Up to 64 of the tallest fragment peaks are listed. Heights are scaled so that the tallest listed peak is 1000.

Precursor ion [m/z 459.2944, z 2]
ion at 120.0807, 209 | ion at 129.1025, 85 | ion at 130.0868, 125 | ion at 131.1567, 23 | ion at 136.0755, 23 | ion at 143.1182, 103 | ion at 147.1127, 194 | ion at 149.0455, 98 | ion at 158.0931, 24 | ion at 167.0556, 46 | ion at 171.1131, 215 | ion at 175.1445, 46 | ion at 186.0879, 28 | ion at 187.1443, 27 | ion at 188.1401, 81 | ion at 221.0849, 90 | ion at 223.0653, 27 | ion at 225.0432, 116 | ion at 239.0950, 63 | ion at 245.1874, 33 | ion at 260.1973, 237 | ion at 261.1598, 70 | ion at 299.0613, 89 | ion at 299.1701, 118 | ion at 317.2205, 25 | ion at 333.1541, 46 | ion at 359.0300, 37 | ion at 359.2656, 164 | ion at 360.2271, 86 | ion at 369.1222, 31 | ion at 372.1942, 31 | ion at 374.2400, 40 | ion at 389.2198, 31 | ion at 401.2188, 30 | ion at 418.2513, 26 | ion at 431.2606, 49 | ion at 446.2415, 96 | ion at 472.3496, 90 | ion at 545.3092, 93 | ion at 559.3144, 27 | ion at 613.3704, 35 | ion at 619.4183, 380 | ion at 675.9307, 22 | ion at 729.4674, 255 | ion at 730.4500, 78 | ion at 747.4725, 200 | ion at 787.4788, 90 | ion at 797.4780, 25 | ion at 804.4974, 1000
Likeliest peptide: LGQFLVLK
Conf.: confident
Could also be: none close
Modified residues: none
Chemical formula: C45H76N10O10
Calculated mass: 916.5746 Da
Mass error: -0.4 ppm
Share of listed intensity explained: 72%
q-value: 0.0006
Species: Homo sapiens
Observed mass: 916.574 Da
Stretches of unproven order: none
Fragment annotation: y1 at 147.1127, y2 at 260.1973, y3 at 359.2656, y4 at 472.3496, y5 at 619.4183, y6 at 747.4725, y6²⁺ at 374.2400, y7 at 804.4974, b2 at 171.1131, b3 at 299.1701, b4 at 446.2415, y1-H2O at 129.1025, y1-NH3 at 130.0868, y6-NH3 at 730.4500, y7-NH3 at 787.4788, a2 at 143.1182, int. GQ-CO at 158.0931, int. GQ at 186.0879, int. FL at 261.1598, int. GQF at 333.1541, int. FLV at 360.2271, int. QFL at 389.2198, imm F at 120.0807

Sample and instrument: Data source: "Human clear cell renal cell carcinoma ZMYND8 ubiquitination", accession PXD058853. Organism of origin: Homo sapiens. Sample conditions: strain: HEK293T; material: cell lysate immunoprecipitate; genotype: overexpression of tagged ZMYND8, ubiquitin and SPOP. The proteins had been digested by trypsin. For these measurements the instrument was LTQ Orbitrap Elite. Processing: isotope clusters collapsed and converted to charge 1; other peaks left as measured.